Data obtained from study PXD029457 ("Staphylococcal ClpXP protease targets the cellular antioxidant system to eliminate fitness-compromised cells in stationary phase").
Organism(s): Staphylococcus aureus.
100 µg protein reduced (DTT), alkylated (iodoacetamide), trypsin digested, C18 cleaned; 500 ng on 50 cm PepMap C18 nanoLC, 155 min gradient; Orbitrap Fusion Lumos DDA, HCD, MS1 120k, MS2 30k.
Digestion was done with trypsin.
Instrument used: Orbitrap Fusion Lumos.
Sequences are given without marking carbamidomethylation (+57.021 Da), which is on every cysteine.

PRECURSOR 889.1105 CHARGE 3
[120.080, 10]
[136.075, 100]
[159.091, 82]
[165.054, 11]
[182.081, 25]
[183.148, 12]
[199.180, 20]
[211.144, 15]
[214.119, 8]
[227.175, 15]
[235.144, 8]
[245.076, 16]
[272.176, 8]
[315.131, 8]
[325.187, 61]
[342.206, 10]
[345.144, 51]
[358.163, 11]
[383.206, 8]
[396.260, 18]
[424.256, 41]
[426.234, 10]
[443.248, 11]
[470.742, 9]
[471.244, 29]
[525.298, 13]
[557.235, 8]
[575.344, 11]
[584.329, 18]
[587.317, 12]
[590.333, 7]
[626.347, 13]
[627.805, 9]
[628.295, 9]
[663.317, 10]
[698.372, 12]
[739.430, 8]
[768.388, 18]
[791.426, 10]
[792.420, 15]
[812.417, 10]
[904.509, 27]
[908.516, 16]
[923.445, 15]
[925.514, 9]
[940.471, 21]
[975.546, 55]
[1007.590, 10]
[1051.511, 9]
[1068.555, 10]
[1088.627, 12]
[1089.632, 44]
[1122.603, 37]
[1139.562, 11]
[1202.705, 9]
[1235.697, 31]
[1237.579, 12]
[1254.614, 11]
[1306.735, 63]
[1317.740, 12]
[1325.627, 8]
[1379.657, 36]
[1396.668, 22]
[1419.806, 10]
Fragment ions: 182.081 [y1 +Y], 345.144 [y2 +Y], 768.388 [y6], 227.175 [b2 +II], 342.206 [b3 +D], 471.244 [b4 +E], 584.329 [b5 +L], 698.372 [b6 +N], 812.417 [b7 +N], 940.471 [b8 +Q], 1139.562 [b10 +QA], 1325.627 [b12 +DA], 1396.668 [b13 +A], 923.445 [b8-NH3], 1051.511 [b9-NH3], 1237.579 [b11-NH3], 1379.657 [b13-NH3], 199.180 [a2], 443.248 [a4], 183.148 [int(PL-CO)], 211.144 [int(PL)], 214.119 [int(NV)], 245.076 [int(DE)], 315.131 [int(QAD)], 325.187 [int(PLN)], 358.163 [int(IDE)], 424.256 [int(PLNV)], 426.234 [int(TPLN)], 587.317 [int(PLNVY)], 136.075 [immonium Y], 159.091 [immonium W]
Candidate: IIDELNNQQADAAWITTPLNVYY
Probability correct: 99%
Modifications: none; Formula: C121H181N29O39; Error: +0.9 ppm; Bond coverage: 13 of 22; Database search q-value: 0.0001; Source protein: Uncharacterized peptidase SAV1708 (SAV1708, Q99TF5); Taxon: Staphylococcus aureus; Measured neutral mass: 2664.310 Da; Order not shown by the fragments: Q9-A10, D11-A12, W14-T17, P18-V21